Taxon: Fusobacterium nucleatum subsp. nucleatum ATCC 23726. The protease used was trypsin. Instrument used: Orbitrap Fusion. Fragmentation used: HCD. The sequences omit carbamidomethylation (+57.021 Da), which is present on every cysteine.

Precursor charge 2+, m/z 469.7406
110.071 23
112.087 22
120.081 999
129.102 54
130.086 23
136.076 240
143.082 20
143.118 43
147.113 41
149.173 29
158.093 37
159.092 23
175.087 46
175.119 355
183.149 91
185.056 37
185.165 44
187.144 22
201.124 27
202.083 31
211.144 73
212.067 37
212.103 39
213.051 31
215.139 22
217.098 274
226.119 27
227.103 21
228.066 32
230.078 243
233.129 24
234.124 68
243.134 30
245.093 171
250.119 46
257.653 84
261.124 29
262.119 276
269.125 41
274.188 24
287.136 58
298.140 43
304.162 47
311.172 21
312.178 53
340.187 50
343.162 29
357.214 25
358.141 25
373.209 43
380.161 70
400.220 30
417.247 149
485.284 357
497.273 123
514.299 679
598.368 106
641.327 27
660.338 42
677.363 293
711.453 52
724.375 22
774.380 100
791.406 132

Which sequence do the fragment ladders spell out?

Neutral mass 937.467 Da (precursor m/z 469.7406, 2+).

From a start of water plus a proton (19.018), the y ions read from the C-terminal end:
y1 175.119: +156.101 = R
y2 304.162: +129.043 = E
y3 417.247: +113.085 = L/I
y4 514.299: +97.052 = P
y5 677.363: +163.064 = Y
y6 791.406: +114.043 = N
From the final y ion to the whole peptide (MH+): 147.07 = F

Assigned peptide FNYPLER, theoretical mass 937.466 Da. Note that the steps do not separate L from I.

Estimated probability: 0.99
Fragment annotation:
y1 +R 175.119
y2 +E 304.162
y3 +L 417.247
y4 +P 514.299
y4^2+ 257.653
y5 +Y 677.363
y6 +N 791.406
b2 +FN 262.119
y1-NH3 158.093
y2-NH3 287.136
y3-NH3 400.220
y4-NH3 497.273
y5-NH3 660.338
y6-NH3 774.380
b2-NH3 245.093
a2 234.124
PL-CO internal 183.149
PL internal 211.144
LE-CO internal 215.139
YP-CO internal 233.129
LE internal 243.134
YP internal 261.124
PLE internal 340.187
immonium R-NH3 112.087
immonium F 120.081
immonium Y 136.076